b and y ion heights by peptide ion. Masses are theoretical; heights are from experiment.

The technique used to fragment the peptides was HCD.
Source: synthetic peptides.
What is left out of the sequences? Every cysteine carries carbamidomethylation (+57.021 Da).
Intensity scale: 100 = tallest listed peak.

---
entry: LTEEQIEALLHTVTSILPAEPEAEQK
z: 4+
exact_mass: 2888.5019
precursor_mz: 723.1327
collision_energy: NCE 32
Mz: [147.113, 215.139, 275.171, 344.182, 351.177, 404.214, 473.224, 475.251, 499.743, 556.285, 601.283, 604.294, 639.340, 689.864, 701.346, 714.367, 739.398, 830.389, 889.980, 901.426, 914.447, 946.522, 998.479, 1027.531, 1477.790]
abundance: [8, 15, 8, 5, 21, 5, 7, 14, 81, 4, 14, 5, 3, 3, 100, 11, 3, 19, 4, 27, 5, 7, 63, 5, 7]
ion: ["y(1)", "b(2)", "y(2)", "b(3)", "y(6) 2+", "y(3)", "b(4)", "y(4)", "y(9) 2+", "y(10) 2+", "b(5)", "y(5)", "b(11) 2+", "b(12) 2+", "y(6)", "b(6)", "b(13) 2+", "y(7)", "b(16) 2+", "y(8)", "b(8)", "b(17) 2+", "y(9)", "b(9)", "b(13)"]

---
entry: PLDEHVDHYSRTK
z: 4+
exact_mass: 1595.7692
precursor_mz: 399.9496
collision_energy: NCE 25
Mz: [147.113, 211.144, 296.640, 315.147, 326.171, 327.682, 346.174, 381.528, 396.212, 403.688, 424.542, 453.725, 455.214, 462.885, 472.217, 484.229, 491.294, 500.579, 503.259, 571.789, 592.273, 636.310, 654.357, 693.823, 806.368]
abundance: [7, 5, 19, 14, 26, 25, 5, 12, 27, 10, 29, 25, 9, 37, 19, 4, 30, 100, 37, 5, 9, 14, 24, 30, 5]
ion: ["y(1)", "b(2)", "b(5) 2+", "b(8) 3+", "b(3)", "y(5) 2+", "b(6) 2+", "y(9) 3+", "y(6) 2+", "b(7) 2+", "y(10) 3+", "y(7) 2+", "b(4)", "y(11) 3+", "b(8) 2+", "b(12) 3+", "y(4)", "y(12) 3+", "y(8) 2+", "y(9) 2+", "b(5)", "y(10) 2+", "y(5)", "y(11) 2+", "b(7)"]

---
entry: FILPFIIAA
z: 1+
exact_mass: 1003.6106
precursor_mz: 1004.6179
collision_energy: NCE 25
Mz: [261.160, 374.244, 471.297, 618.365, 631.381, 731.449, 744.465, 844.533, 915.570]
abundance: [12, 20, 55, 48, 79, 100, 20, 38, 18]
ion: ["b(2)", "b(3)", "b(4)", "b(5)", "y(6)", "b(6)", "y(7)", "b(7)", "b(8)"]

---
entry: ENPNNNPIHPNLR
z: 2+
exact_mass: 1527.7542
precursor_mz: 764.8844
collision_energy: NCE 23
Mz: [175.119, 244.093, 499.299, 537.794, 636.358, 643.342, 683.274, 700.363, 846.494, 893.411, 960.537, 1030.470, 1074.580, 1188.623, 1285.676, 1354.650]
abundance: [4, 5, 55, 2, 20, 100, 6, 11, 27, 4, 8, 23, 3, 2, 4, 2]
ion: ["y(1)", "b(2)", "y(4)", "y(9) 2+", "y(5)", "y(11) 2+", "b(6)", "y(12) 2+", "y(7)", "b(8)", "y(8)", "b(9)", "y(9)", "y(10)", "y(11)", "b(12)"]